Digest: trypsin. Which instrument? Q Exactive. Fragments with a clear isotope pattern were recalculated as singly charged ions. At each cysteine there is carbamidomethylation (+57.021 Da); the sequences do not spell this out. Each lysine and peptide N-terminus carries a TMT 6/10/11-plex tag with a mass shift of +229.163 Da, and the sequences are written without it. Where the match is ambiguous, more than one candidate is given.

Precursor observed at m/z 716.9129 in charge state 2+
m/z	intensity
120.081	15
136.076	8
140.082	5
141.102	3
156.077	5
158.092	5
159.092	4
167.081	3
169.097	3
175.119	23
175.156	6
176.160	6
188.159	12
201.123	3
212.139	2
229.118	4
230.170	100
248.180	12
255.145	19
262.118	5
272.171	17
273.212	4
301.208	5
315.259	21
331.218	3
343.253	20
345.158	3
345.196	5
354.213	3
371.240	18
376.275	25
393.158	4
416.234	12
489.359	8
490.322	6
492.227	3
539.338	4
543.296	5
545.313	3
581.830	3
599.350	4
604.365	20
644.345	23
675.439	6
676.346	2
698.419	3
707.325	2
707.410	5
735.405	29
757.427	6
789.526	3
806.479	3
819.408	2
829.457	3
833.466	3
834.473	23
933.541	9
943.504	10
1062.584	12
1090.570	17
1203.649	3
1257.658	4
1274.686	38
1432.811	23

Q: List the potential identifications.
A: IFNMVVEVPR
How sure: confident, 99%

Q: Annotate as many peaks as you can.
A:
y1	175.119
y2	272.171
y3	371.240
y5	599.350
y6	698.419
y7	829.457
y8	943.504
y9	1090.570
b1	343.253
b2	490.322
b3	604.365
b4	735.405
b5	834.473
b6	933.541
b7	1062.584
y1-NH3	158.092
y2-NH3	255.145
y3-NH3	354.213
a1	315.259
a4	707.410
a5	806.479
parent	1432.811
int VE-CO	201.123
int VE	229.118
int FN	262.118
int NMV	345.158
int FNM	393.158
int FNMV	492.227
Imm-F	120.081
intact tag	230.170